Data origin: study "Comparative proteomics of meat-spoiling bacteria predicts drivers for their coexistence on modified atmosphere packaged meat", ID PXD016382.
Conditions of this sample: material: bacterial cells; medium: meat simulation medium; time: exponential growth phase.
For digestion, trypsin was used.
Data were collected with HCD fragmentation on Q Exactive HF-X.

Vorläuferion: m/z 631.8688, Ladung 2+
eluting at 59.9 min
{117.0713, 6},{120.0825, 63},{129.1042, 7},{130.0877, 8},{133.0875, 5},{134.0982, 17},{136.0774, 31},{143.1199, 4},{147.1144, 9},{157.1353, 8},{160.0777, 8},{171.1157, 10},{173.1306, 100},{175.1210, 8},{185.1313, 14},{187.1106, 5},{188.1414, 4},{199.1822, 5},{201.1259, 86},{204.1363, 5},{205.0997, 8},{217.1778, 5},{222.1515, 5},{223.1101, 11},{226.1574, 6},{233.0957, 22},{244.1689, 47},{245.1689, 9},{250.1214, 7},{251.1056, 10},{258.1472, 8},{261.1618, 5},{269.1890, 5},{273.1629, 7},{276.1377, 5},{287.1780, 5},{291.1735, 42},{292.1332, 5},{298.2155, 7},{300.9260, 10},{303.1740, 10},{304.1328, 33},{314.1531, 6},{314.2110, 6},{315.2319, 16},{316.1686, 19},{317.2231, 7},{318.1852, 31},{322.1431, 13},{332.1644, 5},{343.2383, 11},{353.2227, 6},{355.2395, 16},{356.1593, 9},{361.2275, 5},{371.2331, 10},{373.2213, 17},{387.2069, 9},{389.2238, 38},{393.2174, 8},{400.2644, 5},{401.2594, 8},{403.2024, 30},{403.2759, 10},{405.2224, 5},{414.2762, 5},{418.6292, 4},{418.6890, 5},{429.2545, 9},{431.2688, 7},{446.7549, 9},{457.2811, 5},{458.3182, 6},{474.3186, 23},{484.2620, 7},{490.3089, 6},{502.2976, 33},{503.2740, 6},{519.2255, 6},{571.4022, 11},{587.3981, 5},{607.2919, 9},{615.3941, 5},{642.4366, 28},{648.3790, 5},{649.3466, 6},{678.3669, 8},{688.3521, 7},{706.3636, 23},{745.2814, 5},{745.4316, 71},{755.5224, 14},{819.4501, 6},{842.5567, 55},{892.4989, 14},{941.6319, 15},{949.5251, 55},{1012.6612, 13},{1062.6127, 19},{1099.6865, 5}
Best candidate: SLIGFPSFAVPK
Probability: 0.99
Lower-ranked matches: -
Chemical formula: C62H95N13O15; Mass error: +12.7 ppm; Matched intensity: 43%; Bond coverage: 9 of 11; Measured neutral mass: 1261.723 Da; Cleavage: one end was not made by the enzyme; Residues the ladder does not order: S1-L2, S7-F8
Explained peaks: {"y1": 147.11, "y2": 244.17, "y3": 343.24, "y4": 414.28, "y6": 648.38, "y7": 745.43, "y7++": 373.22, "y8": 892.50, "y8++": 446.75, "y9": 949.53, "y10": 1062.61, "b2": 201.13, "b3": 314.21, "b4": 371.23, "y1-H2O": 129.10, "y1-NH3": 130.09, "y2-H2O": 226.16, "b4-H2O": 353.22, "a2": 173.13, "internal FPS-H2O": 314.15, "internal IGF": 318.19, "internal FPS": 332.16, "internal PSFA": 403.20, "internal LIGF": 431.27, "imm F": 120.08}